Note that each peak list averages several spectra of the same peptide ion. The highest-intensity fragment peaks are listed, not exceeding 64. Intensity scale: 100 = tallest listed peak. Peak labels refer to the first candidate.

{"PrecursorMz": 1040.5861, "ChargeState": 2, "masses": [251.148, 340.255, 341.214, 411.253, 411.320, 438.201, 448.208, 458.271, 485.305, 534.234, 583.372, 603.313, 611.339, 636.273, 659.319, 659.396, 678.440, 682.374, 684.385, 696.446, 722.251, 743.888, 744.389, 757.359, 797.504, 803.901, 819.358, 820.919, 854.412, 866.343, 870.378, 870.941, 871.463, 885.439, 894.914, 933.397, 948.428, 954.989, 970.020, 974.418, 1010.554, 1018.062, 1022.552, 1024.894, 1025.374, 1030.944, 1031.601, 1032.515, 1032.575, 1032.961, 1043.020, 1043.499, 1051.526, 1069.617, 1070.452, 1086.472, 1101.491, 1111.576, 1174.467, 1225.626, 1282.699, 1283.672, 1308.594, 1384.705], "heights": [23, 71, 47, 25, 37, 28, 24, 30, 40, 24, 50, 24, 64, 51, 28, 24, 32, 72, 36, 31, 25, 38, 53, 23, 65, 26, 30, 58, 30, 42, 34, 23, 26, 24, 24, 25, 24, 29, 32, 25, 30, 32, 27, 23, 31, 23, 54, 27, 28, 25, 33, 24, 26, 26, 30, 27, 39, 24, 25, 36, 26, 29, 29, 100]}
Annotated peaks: y14 at 1384.705; y7 at 682.374; b3 at 340.255; b8 at 797.504; y6 at 611.339; prec-H2O 2+ at 1031.601; b6 at 583.372; y3 at 341.214; b7-H2O at 678.440; b7 at 696.446; y10 at 1010.554; y13 at 1283.672; y11 at 1111.576; y18 2+ at 870.941
Rank 1: LIIVGSITGN(+0.98)TNTLAGNVPPK
Conf.: 0.85
Other contenders: something unlisted (0.15)
PTMs: deamidation on N10
Theoretical neutral mass: 2079.1576 Da
Stretches of unproven order: V4-S6, G9-N10, N12-L14, G16-V18, P19-K21

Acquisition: The sample was prepared from Zea mays. The fragments were produced by CID.